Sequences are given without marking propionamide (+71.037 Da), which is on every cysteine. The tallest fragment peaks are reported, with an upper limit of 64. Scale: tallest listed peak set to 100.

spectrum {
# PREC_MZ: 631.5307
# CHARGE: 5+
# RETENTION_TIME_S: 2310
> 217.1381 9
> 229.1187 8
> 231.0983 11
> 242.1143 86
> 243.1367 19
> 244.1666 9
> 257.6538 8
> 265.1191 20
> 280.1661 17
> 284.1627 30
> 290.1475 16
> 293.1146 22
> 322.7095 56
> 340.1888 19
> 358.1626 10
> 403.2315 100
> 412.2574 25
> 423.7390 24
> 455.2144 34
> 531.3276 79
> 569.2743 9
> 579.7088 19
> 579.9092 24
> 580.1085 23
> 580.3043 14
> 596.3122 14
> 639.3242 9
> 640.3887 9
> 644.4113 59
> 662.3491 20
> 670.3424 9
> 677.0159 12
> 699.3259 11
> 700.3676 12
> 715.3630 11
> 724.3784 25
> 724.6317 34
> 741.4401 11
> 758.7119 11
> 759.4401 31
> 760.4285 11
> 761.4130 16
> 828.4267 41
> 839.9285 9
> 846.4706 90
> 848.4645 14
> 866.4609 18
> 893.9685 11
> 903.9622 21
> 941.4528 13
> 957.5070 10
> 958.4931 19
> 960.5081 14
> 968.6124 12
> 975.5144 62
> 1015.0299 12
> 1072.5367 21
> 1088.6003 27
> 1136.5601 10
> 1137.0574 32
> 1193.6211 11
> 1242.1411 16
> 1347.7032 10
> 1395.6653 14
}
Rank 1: GTTPVSKPLEDIEARPDMQLESDLKLDR
Conf.: 99%
Runners-up: none found
Modifications: none
Formula: C134H225N37O48S
Mass error: +4.7 ppm
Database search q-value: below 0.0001
Protein: Supervillin (SVIL, O95425)
Protein positions: 1242-1269
Organism: Homo sapiens
Observed mass: 3152.617 Da
Annotation: 229.12 = int(DI); 242.11 = b3-H2O; 243.14 = int(LE); 257.65 = y4-NH3^2+; 284.16 = int(PVS); 290.15 = y2; 322.71 = y5^2+; 340.19 = int(PLE); 358.16 = int(LED); 403.23 = y3; 412.26 = int(PVSK); 423.74 = y7^2+; 455.21 = int(PLED); 531.33 = y4; 579.71 = y25^5+; 579.91 = y25^5+ isotope; 580.11 = y25^5+ 2nd isotope; 580.30 = y25^5+ 3rd isotope; 596.31 = y15^3+; 639.32 = y16^3+; 644.41 = y5; 677.02 = y17^3+; 715.36 = y18^3+; 759.44 = y6; 828.43 = y21^3+; 846.47 = y7; 893.97 = y15^2+; 903.96 = b17^2+; 957.51 = y8-H2O; 958.49 = y16^2+; 975.51 = y8; 1015.03 = y17^2+; 1072.54 = y18^2+; 1088.60 = y9; 1137.06 = y19^2+; 1242.14 = y21^2+; 1347.70 = y11

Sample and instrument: The sample originates from Homo sapiens. Experimental condition: material: primary hepatic stellate cells; treatment: recombinant His-tagged TSG-6; time: 2 h; extract: anti-His tag co-immunoprecipitation. The enzyme used for digestion was trypsin. Fragmentation: HCD; instrument: Orbitrap Fusion.